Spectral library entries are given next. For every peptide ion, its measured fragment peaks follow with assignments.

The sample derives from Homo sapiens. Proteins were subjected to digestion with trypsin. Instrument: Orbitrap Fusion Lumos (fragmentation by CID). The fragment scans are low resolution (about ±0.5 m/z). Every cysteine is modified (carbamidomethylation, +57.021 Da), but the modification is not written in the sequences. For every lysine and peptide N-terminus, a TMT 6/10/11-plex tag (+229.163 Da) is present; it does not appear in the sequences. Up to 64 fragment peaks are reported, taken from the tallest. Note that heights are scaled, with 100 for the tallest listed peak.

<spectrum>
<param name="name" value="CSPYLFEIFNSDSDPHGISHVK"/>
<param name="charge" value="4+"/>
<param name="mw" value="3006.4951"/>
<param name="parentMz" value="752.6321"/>
<productMz>277.15 376.31 390.18 425.77 426.41 475.32 499.45 509.06 535.91 541.47 543.54 552.53 553.51 563.77 564.38 584.69 590.60 610.12 620.56 621.47 622.49 628.15 653.64 665.26 671.42 694.22 699.47 711.16 720.28 737.38 738.38 743.96 794.68 802.78 803.48 811.33 811.95 850.48 851.46 852.43 867.49 869.61 875.78 876.41 877.03 878.44 884.93 885.55 933.11 941.42 942.02 944.27 997.51 998.47 1005.90 1006.63 1080.11 1103.68 1104.68 1126.57 1127.54 1128.55 1239.64 1240.61</productMz>
<h>12.9 9.5 6.2 9.0 4.3 5.2 42.1 4.6 4.3 4.5 13.0 72.0 5.2 42.9 28.1 13.5 18.0 6.7 43.5 4.7 7.7 13.2 28.6 4.3 6.0 11.3 8.2 46.6 10.2 19.3 8.3 5.8 25.2 23.2 22.2 48.6 72.6 63.2 28.9 4.2 4.9 5.8 4.8 29.4 28.7 6.0 49.0 100.0 14.5 10.9 27.3 4.3 20.7 8.1 4.5 12.1 5.1 5.8 4.5 38.7 30.3 4.6 14.0 12.5</h>
<ann>"" "y1" "b1" "b5++" "" "y2" "b6++" "" "" "y13+++" "" "y8++" "" "b7++" "" "" "y14+++" "y9++" "b8++" "" "" "y15+++" "y10++" "" "" "" "y4" "y11++" "" "b4" "b4 isotope" "" "b11++ or y5-H2O" "" "" "y13++" "" "b5" "b5 isotope" "" "" "y6" "" "" "" "" "y14++" "" "" "y15++" "" "" "b6" "b6 isotope" "y16++" "y7" "" "y8" "y8 isotope" "b7" "b7 isotope" "" "b8" "b8 isotope"</ann>
</spectrum>
Est. probability: 0.99